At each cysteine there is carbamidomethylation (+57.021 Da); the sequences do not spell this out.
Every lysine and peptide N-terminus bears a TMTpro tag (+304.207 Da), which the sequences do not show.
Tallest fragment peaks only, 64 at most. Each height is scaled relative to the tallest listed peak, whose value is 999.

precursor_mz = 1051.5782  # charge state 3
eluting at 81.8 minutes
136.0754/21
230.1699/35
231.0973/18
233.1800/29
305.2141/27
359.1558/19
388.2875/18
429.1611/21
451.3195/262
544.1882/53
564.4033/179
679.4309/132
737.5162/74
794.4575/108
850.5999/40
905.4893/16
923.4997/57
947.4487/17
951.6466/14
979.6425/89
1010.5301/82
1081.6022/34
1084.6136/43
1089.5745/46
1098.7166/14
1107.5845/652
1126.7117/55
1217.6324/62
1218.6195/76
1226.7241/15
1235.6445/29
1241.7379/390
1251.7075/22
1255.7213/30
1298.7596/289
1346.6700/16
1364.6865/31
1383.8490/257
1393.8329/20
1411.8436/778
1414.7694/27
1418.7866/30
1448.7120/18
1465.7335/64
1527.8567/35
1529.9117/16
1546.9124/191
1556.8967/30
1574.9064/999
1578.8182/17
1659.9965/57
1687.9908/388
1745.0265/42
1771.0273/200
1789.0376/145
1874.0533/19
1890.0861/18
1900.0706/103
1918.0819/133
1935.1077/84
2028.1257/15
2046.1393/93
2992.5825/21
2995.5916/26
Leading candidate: KLEFDGLYITEQPSEDDIK
P(correct): 99%
Mods: only the fixed ones
Calculated monoisotopic mass: 3151.7110 Da
Mass error: +0.5 ppm
Matched intensity: 92%
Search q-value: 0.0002
Ion assignments:
136.0754/21 immonium Y
230.1699/35 ?
231.0973/18 int. TE
233.1800/29 ?
305.2141/27 whole tag
359.1558/19 int. TEQ
388.2875/18 ?
429.1611/21 int. PSED
451.3195/262 y1
544.1882/53 int. PSEDD
564.4033/179 y2
679.4309/132 y3
737.5162/74 b1
794.4575/108 y4
850.5999/40 b2
905.4893/16 y5-H2O
923.4997/57 y5
947.4487/17 ?
951.6466/14 a3
979.6425/89 b3
1010.5301/82 y6
1081.6022/34 ?
1084.6136/43 ?
1089.5745/46 y7-H2O
1098.7166/14 a4
1107.5845/652 y7
1126.7117/55 b4
1217.6324/62 y8-H2O
1218.6195/76 y8-NH3
1226.7241/15 ?
1235.6445/29 y8
1241.7379/390 b5
1251.7075/22 ?
1255.7213/30 ?
1298.7596/289 b6
1346.6700/16 y9-H2O
1364.6865/31 y9
1383.8490/257 a7
1393.8329/20 b7-H2O
1411.8436/778 b7
1414.7694/27 ?
1418.7866/30 ?
1448.7120/18 y10-NH3
1465.7335/64 y10
1527.8567/35 ?
1529.9117/16 ?
1546.9124/191 a8
1556.8967/30 b8-H2O
1574.9064/999 b8
1578.8182/17 y11
1659.9965/57 a9
1687.9908/388 b9
1745.0265/42 ?
1771.0273/200 b10-H2O
1789.0376/145 b10
1874.0533/19 ?
1890.0861/18 a11
1900.0706/103 b11-H2O
1918.0819/133 b11
1935.1077/84 ?
2028.1257/15 b12-H2O
2046.1393/93 b12
2992.5825/21 ?
2995.5916/26 ?

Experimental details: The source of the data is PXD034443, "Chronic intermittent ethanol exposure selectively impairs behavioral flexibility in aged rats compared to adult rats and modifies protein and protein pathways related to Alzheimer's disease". Sample organism: Rattus norvegicus. Sample details: material: hippocampus; time: aged (70 weeks old at start); tmt mix: ethanol gavage and water gavage rats; fraction: 1. Proteins were proteolysed with trypsin. Run on Q Exactive HF.